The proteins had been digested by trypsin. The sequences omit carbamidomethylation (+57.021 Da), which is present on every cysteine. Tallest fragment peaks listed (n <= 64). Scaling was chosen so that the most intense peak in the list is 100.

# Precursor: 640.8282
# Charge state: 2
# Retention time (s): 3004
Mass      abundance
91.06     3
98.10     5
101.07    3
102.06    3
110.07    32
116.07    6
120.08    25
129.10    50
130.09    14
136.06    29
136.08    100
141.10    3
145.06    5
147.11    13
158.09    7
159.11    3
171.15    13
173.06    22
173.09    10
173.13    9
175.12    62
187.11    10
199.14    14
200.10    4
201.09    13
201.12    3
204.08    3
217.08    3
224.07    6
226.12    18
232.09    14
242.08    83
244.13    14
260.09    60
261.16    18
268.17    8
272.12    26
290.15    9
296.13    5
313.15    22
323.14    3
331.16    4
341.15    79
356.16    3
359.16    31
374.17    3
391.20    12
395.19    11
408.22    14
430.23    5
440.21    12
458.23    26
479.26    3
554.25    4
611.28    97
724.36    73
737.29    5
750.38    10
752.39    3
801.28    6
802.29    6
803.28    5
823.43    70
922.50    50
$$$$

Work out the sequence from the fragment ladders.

The precursor is at m/z 640.8282, its charge is 2+, and its neutral mass is 1279.642 Da.

y ladder (C-terminus first), start = water + proton (19.018):
y1 175.12: +156.10 = R
y2 290.15: +115.03 = D
y3 391.20: +101.05 = T
y4 554.25: +163.05 = Y
y5 611.28: +57.03 = G
y6 724.36: +113.08 = L/I
y7 823.43: +99.07 = V
y8 922.50: +99.07 = V
The gap from the last y ion to the whole peptide (MH+) is 358.15, which corresponds to an open gap

Starting from a proton (1.007), the b series reads from the N-terminus:
b2 173.06: +172.05 = tentatively D + G, order unknown
b3 260.09: +87.03 = S
b4 359.16: +99.07 = V
b5 458.23: +99.07 = V

The steps fix [172.05 Da]SVVVLGYTDR, where a mass stands for residues that they leave open. L is written for L/I.

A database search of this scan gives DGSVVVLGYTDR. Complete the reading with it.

172.05 Da is DG, whose residues add up to 172.048.
Peptide mass: 1279.641 Da (calculated).

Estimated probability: 99%
Identified fragments:
m/z 136.08: imm(Y)
m/z 611.28: y5
m/z 242.08: b3-H2O
m/z 341.15: b4-H2O
m/z 724.36: y6
m/z 823.43: y7
m/z 175.12: y1
m/z 260.09: b3
m/z 922.50: y8
m/z 359.16: b4
m/z 458.23: b5
m/z 173.06: b2
m/z 226.12: int. GSV-H2O
m/z 199.14: int. VV
m/z 244.13: int. GSV
m/z 232.09: a3
m/z 171.15: int. VV-CO
m/z 440.21: b5-H2O
m/z 391.20: y3
m/z 187.11: int. SV
m/z 290.15: y2
m/z 158.09: y1-NH3
m/z 145.06: a2
m/z 430.23: a5
m/z 554.25: y4
m/z 331.16: a4
m/z 159.11: int. SV-CO
m/z 374.17: y3-NH3
m/z 217.08: int. TD